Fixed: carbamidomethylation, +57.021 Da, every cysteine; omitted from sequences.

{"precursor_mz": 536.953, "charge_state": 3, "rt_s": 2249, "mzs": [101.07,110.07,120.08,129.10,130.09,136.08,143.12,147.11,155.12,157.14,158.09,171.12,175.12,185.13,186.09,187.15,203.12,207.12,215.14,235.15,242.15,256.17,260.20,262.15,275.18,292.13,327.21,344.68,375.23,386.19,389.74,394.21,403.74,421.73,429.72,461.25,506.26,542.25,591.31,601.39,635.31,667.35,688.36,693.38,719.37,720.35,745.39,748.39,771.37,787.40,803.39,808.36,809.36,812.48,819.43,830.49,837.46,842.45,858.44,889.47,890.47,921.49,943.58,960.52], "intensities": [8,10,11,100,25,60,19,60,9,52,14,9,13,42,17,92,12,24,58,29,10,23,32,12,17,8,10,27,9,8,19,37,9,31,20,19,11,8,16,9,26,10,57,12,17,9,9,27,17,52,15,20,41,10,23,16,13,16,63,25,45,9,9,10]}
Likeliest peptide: VKDHGVGIDPSELDK (probable, 90%)
Molecular formula: C69H113N19O25 | Theoretical neutral mass: 1607.8155 Da | Matched intensity: 24% | Cleavages seen: 6 of 14 | Protein match: Signal transduction histidine-protein kinase ArlS (BTBSAS_20221, A0A1D2KQU3) | Residues: 403-417 | Taxon: Brochothrix thermosphacta | Neutral mass: 1607.837 Da | Order not fixed by the main ion series: V1-G7, S11-E12, L13-D14
Labelled peaks: 110.07 (immonium H), 129.10 (y1-H2O), 130.09 (y1-NH3), 147.11 (y1), 344.68 (y6²⁺), 375.23 (y3), 403.74 (b8²⁺), 461.25 (b9²⁺), 591.31 (y5), 688.36 (y6), 693.38 (b7), 803.39 (y7), 921.49 (b9)

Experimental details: Sample details: material: bacterial cells; medium: meat simulation medium; time: exponential growth phase. enzyme=trypsin. The instrument in this experiment was Q Exactive HF-X; ions were fragmented by HCD.